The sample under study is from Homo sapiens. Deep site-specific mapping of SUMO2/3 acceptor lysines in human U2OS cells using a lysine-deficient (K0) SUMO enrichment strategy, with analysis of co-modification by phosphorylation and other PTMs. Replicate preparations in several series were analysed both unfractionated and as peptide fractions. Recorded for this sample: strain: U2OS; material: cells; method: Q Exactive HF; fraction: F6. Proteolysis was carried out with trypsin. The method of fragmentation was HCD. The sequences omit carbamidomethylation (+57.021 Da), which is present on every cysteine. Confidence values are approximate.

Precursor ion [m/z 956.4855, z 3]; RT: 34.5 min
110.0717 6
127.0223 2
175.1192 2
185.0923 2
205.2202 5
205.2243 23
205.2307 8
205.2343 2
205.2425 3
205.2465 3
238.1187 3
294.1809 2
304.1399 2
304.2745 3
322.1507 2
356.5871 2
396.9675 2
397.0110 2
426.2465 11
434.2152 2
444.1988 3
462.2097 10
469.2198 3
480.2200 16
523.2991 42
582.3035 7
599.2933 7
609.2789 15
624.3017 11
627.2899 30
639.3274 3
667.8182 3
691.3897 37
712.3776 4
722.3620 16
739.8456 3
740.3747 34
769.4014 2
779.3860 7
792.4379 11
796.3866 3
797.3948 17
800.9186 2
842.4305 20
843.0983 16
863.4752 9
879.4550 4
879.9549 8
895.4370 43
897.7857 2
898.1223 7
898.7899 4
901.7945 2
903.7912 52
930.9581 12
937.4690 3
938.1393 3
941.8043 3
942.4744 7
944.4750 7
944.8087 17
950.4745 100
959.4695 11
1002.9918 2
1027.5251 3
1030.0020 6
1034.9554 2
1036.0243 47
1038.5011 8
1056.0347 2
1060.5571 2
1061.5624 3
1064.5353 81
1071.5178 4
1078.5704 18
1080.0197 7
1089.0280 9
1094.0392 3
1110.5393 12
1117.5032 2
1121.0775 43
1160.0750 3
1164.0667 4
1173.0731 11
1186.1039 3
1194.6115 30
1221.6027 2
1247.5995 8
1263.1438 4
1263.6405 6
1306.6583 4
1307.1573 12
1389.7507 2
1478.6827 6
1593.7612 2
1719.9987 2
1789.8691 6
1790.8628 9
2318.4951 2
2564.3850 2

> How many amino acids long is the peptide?
The peptide is 29 residues long.

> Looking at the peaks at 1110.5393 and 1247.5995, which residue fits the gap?
Between the peaks lies a gap of 137.0602, matching histidine (H), for which the residue mass is 137.0589.

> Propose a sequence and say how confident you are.
GTPSHFLGPLAPTLGSSHCSATPAPPPGR (prob. 0.99)

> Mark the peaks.
m/z 110.0717: immonium H
m/z 175.1192: y1
m/z 185.0923: int PS
m/z 238.1187: b3-H2O
m/z 304.1399: int PSH-H2O
m/z 322.1507: int PSH
m/z 426.2465: y4
m/z 462.2097: b5-H2O
m/z 469.2198: int PSHF
m/z 480.2200: b5
m/z 523.2991: y5
m/z 582.3035: int PSHFL
m/z 599.2933: a6
m/z 609.2789: b6-H2O
m/z 624.3017: y12(2+)
m/z 627.2899: b6
m/z 639.3274: int PSHFLG
m/z 667.8182: y13(2+)
m/z 691.3897: y7
m/z 712.3776: a7
m/z 722.3620: b7-H2O
m/z 739.8456: y15(2+)
m/z 740.3747: b7
m/z 769.4014: a8
m/z 779.3860: b8-H2O
m/z 792.4379: y8
m/z 796.3866: y16(2+)
m/z 797.3948: b8
m/z 863.4752: y9
m/z 879.4550: b18(2+)
m/z 879.9549: b18(2+) M+1
m/z 895.4370: y18(2+)
m/z 903.7912: y27(3+)
m/z 930.9581: y19(2+)
m/z 937.4690: y28(3+)
m/z 950.4745: prec-H2O(3+)
m/z 959.4695: b19(2+)
m/z 1002.9918: b20(2+)
m/z 1036.0243: y21(2+)
m/z 1038.5011: b21(2+)
m/z 1060.5571: b11-H2O
m/z 1061.5624: b11-H2O M+1
m/z 1064.5353: y22(2+)
m/z 1078.5704: b11
m/z 1080.0197: b22-H2O(2+)
m/z 1089.0280: b22(2+)
m/z 1110.5393: y11
m/z 1121.0775: y23(2+)
m/z 1164.0667: b24-H2O(2+)
m/z 1173.0731: b24(2+)
m/z 1186.1039: y24-NH3(2+)
m/z 1194.6115: y24(2+)
m/z 1221.6027: b25(2+)
m/z 1247.5995: y12
m/z 1263.1438: y25(2+)
m/z 1263.6405: y25(2+) M+1
m/z 1306.6583: y26(2+)
m/z 1389.7507: b14
m/z 1478.6827: y15
m/z 1789.8691: y18
m/z 1790.8628: y18 M+1